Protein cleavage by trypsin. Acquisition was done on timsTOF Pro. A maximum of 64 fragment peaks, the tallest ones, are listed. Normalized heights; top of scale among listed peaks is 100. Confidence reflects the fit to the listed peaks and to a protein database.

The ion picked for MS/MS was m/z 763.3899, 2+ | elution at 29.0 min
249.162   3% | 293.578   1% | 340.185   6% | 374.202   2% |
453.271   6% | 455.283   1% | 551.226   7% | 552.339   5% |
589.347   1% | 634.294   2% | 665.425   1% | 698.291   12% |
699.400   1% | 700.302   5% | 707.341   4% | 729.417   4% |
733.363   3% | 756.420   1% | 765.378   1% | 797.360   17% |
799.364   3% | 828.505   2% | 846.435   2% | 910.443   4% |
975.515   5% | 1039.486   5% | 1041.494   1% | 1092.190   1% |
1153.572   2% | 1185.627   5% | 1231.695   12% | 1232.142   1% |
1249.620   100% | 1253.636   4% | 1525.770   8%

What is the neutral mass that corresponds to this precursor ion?
In daltons, 1524.765, from (m/z − 1.00728) × 2.

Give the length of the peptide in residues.
13 amino acid residues.

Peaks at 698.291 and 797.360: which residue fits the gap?
Here the gap is 99.069, a match for valine (V) with its residue mass of 99.068.

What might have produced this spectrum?
LYPLEIVFGM[+15.9949]N[+0.9840]GR
Assignment confidence: 0.95

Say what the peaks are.
249.162,a2
340.185,int(PLE)
453.271,int(PLEI)
455.283,int(LEIV)
551.226,y5
552.339,int(PLEIV)
634.294,y6-CH4SO
698.291,y6
729.417,b6
733.363,y7-CH4SO
797.360,y7
910.443,y8
1039.486,y9
1185.627,y11-CH4SO
1249.620,y11
1525.770,parent